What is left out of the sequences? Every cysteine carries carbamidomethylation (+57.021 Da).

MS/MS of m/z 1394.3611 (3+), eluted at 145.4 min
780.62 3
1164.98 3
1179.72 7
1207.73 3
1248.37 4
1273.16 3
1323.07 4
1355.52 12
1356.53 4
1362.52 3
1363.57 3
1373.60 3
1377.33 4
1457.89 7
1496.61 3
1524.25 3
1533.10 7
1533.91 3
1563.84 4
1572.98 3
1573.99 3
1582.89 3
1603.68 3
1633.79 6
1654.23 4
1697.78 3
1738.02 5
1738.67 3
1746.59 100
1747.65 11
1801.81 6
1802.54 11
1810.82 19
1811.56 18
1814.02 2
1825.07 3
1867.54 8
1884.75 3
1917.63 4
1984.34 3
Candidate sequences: {"TNMTIEPETVEILSQ(deam)HPYIVALKDATNDFEYLEEVK": "tentative", "TNMTIEPETVEILSQHPYIVALKDATN(deam)DFEYLEEVK": "doubtful"}
The doubt is over which residue is modified.
Measured neutral mass: 4180.061 Da
Annotation under the best match:
| m/z | ion |
|---|---|
| 1207.73 | y31^3 |
| 1355.52 | y23^2 |
| 1524.25 | y26-18^2 |
| 1573.99 | y27-18^2 |
| 1582.89 | y27^2 |
| 1697.78 | y29^2 |
| 1746.59 | y30^2 |
| 1810.82 | y31^2 |
| 1814.02 | y15 |
| 1825.07 | b16 |
| 1867.54 | y32^2 |
| 1884.75 | y16 |

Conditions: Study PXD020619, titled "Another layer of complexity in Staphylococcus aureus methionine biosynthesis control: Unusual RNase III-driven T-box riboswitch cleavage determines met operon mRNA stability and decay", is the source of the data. Derived from Staphylococcus aureus subsp. aureus str. Newman. The sample was digested using trypsin. Fragmentation was carried out by CID. The fragment scans are low resolution (about ±0.5 m/z).